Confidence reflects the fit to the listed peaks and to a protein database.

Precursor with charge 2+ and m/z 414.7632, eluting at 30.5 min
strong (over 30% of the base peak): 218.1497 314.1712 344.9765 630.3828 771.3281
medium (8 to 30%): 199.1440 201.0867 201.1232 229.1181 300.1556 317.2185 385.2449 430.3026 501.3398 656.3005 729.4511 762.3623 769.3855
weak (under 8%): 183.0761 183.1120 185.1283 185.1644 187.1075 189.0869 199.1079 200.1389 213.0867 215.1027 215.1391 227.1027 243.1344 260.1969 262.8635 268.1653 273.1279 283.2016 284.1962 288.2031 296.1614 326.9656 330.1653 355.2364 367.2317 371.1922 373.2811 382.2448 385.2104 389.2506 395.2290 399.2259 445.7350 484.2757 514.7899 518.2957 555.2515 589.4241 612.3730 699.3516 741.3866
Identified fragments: y2 +AK 218.1497, y3 +V 317.2185, y4 +I 430.3026, y5 +A 501.3398, y6 +E 630.3828, y7 +V 729.4511, b2 +VV 199.1440, b4 +EA 399.2259, y2-18 200.1389, y2-17 201.1232, y6-18 612.3730, int(AIV) 284.1962, int(EAI-18) 296.1614, int(VEA) 300.1556, int(EAI) 314.1712, int(AIVA) 355.2364
Proposed peptide: VVEAIVAK, 99%
Modifications: none
Molecular formula: C38H69N9O11
Calculated monoisotopic mass: 827.5117 Da
Precursor error: +0.2 ppm
Matched intensity: 43%
Backbone bonds with an ion: 6 of 7
Protein match: CinA-like protein (CT2029, Q8KAX2)
Protein positions: 242-249
Protein's organism: Chlorobaculum tepidum
Measured neutral mass: 827.512 Da
Order not shown by the fragments: A7-K8

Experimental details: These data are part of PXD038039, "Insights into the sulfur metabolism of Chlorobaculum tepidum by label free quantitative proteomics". Source species: Chlorobaculum tepidum TLS. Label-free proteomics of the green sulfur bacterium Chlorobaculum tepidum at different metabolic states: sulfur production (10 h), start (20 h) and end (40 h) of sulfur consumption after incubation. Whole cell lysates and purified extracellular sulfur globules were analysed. Conditions of this sample: material: extracellular sulfur globules; time: 20 hours post incubation. The protease used was trypsin. Fragmentation used: HCD.